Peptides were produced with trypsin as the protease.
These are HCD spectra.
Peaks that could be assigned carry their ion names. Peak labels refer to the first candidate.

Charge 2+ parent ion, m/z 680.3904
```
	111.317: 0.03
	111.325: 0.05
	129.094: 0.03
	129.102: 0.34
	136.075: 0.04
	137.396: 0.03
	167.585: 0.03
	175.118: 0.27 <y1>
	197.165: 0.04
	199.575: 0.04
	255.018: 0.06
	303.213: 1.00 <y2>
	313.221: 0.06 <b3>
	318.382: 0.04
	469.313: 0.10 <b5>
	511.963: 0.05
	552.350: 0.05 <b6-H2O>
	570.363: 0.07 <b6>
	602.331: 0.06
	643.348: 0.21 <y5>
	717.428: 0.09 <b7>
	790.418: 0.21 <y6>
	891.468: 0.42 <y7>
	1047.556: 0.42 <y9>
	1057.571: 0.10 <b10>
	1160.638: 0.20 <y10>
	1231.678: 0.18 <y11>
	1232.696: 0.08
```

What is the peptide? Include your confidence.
{"KAIGVTFPQDKR": "99%"}